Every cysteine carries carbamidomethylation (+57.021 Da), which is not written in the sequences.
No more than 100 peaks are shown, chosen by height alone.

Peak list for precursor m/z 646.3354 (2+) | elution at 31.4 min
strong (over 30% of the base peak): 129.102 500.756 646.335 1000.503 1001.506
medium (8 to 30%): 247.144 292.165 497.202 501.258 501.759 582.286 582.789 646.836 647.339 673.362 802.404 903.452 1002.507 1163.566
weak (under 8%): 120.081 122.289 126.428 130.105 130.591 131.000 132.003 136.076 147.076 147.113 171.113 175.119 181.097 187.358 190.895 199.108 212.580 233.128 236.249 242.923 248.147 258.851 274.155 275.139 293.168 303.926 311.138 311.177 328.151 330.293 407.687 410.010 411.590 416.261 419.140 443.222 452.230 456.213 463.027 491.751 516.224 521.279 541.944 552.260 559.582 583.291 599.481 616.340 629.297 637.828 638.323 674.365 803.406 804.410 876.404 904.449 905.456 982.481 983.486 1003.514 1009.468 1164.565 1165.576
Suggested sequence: KYPTEGAEIQR, probability 99%
Mods: none
Elemental formula: C56H90N16O19
Monoisotopic mass: 1290.6568 Da
Error: -0.4 ppm
Bond coverage: 8 of 10
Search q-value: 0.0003
Order taken from the database: A7-E8, I9-Q10
Fragment assignments: 175.119 y1 | 416.261 y3 | 616.340 y5 | 673.362 y6 | 802.404 y7 | 903.452 y8 | 452.230 y8 2+ | 1000.503 y9 | 500.756 y9 2+ | 1163.566 y10 | 582.286 y10 2+ | 292.165 b2 | 876.404 b8 | 443.222 y8-H2O 2+ | 983.486 y9-NH3 | 491.751 y9-H2O 2+ | 274.155 b2-H2O | 275.139 b2-NH3 | 637.828 precursor-NH3 2+ | 646.335 precursor 2+ | 171.113 internal PT-CO | 181.097 internal PT-H2O | 199.108 internal PT | 328.151 internal PTE | 136.076 immonium Y | 293.168 b2 13C | 501.258 y9 2+ 13C | 501.759 y9 2+ 13C2 | 582.789 y10 2+ 13C | 583.291 y10 2+ 13C2 | 638.323 precursor-NH3 2+ 13C | 646.836 precursor 2+ 13C | 647.339 precursor 2+ 13C2 | 674.365 y6 13C | 803.406 y7 13C | 804.410 y7 13C2 | 904.449 y8 13C | 905.456 y8 13C2 | 1001.506 y9 13C | 1002.507 y9 13C2 | 1003.514 y9 13C3 | 1164.565 y10 13C | 1165.576 y10 13C2

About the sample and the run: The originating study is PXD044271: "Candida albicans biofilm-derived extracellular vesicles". The biological source of the sample is Candida albicans. Digest: trypsin. Instrument | Q Exactive HF.